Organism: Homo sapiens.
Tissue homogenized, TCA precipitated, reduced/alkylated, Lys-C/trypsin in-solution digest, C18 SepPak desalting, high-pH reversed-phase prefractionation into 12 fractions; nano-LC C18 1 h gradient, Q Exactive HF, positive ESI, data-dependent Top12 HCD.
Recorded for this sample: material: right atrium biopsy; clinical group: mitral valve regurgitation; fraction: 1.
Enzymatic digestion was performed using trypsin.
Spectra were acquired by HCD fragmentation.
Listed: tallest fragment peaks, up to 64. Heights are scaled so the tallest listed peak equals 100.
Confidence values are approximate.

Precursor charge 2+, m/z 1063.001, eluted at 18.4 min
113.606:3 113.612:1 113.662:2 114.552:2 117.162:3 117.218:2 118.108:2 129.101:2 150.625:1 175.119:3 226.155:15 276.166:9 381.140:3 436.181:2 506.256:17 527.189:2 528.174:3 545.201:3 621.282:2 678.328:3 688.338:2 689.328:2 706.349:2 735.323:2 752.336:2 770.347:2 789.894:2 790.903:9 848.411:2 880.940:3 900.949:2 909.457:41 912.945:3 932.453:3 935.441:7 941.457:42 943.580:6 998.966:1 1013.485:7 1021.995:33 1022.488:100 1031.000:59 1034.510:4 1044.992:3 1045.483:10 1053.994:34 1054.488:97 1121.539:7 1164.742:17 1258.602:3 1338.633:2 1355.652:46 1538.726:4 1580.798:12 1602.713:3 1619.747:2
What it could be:
#1 QDGPM[Oxidation]PKPHSVSLNDTETR (firm, 99%)
Modifications: oxidation on M5
Elemental formula: C87H141N27O33S
Monoisotopic mass: 2123.9906 Da
Share of listed intensity explained: 68%
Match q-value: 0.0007
Source protein: Vesicle-associated membrane protein-associated protein A (VAPA, Q9P0L0)
Location: 155-173
Organism: Homo sapiens
Measured neutral mass: 2123.987 Da
Residues whose order the peaks leave open: P4-M5, P6-K7, T16-E17
Peak assignments:
175.119 → y1
276.166 → y2
506.256 → y4
621.282 → y5
735.323 → y6
848.411 → y7
935.441 → y8
1034.510 → y9
1121.539 → y10
1258.602 → y11
1355.652 → y12
678.328 → y12²⁺
1580.798 → y14
790.903 → y14²⁺
912.945 → y16²⁺
941.457 → y17²⁺
998.966 → y18²⁺
545.201 → b5
770.347 → b7
1619.747 → b15
1338.633 → y12-NH3
909.457 → y17-CH4SO²⁺
932.453 → y17-H2O²⁺
381.140 → b4-NH3
527.189 → b5-H2O
528.174 → b5-NH3
706.349 → b7-CH4SO
752.336 → b7-H2O
1602.713 → b15-NH3
1031.000 → precursor-CH4SO²⁺
1053.994 → precursor-H2O²⁺
1054.488 → precursor-NH3²⁺
226.155 → int(PK)